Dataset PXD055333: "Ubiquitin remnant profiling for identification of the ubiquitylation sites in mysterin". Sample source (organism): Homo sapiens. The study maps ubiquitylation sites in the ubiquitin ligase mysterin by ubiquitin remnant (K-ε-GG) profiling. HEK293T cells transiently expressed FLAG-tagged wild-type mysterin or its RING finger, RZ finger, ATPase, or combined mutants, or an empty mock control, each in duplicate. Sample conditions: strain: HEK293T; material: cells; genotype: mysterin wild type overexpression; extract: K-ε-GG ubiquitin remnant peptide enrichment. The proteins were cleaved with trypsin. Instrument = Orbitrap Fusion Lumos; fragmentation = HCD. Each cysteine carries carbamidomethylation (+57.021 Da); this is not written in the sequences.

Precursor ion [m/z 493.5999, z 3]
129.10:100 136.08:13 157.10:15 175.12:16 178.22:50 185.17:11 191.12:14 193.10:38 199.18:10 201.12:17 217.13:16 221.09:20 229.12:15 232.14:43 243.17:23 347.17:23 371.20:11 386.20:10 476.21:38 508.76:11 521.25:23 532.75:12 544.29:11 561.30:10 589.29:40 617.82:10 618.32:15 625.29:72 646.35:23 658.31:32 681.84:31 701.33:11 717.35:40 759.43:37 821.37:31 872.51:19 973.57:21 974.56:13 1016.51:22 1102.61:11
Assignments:
- y4, 646.35
- y5 +L, 759.43
- y6 +I, 872.51
- y7 +T, 973.57
- y8 +E, 1102.61
- b2 +GV, 157.10
- y3-H2O, 386.20
- a2, 129.10
- imm. Y, 136.08
Possible peptides:
1. GVGYETILK[GG]EQK, 95%
2. GVGYETILKEQK[GG], 5%
Modifications: a diglycine remnant of ubiquitin on K9; Calculated mass: 1477.7777 Da; Explained intensity: 25%; Cleavages seen: 6 of 11; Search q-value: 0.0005; Protein: G-protein coupled receptor family C group 5 member C (GPRC5C, Q9NQ84); Taxon: Homo sapiens; Order not fixed by the main ion series: G1-V2, G3-Y4, K9-K12